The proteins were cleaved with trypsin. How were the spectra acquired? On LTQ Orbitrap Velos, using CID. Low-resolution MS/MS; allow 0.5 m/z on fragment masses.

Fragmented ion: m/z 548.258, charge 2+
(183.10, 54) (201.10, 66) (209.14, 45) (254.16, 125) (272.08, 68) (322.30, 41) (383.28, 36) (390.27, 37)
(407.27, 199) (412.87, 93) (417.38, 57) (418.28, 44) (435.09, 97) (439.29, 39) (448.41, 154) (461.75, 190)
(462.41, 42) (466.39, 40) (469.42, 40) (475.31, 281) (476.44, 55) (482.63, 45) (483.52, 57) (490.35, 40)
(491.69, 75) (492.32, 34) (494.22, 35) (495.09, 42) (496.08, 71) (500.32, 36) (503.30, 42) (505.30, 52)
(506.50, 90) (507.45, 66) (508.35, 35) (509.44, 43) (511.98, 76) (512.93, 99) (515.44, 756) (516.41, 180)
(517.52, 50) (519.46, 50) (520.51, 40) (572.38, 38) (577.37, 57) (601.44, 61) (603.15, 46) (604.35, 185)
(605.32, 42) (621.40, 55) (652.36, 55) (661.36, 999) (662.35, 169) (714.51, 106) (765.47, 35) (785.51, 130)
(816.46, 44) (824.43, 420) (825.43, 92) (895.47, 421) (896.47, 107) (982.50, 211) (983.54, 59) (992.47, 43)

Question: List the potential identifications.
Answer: ISAYGEGNER
How sure: 0.99
Alternative assignments: none

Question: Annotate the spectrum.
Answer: 475.31 y4; 604.35 y5; 661.36 y6; 824.43 y7; 412.87 y7++; 895.47 y8; 448.41 y8++; 982.50 y9; 201.10 b2; 492.32 b5; 621.40 b6; 183.10 b2-H2O; 254.16 b3-H2O; 417.38 b4-H2O; 407.27 a4; 476.44 y4 13C; 605.32 y5 13C; 662.35 y6 13C; 825.43 y7 13C; 896.47 y8 13C; 983.54 y9 13C

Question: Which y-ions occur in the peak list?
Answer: y4, y5, y6, y7, y8 and y9.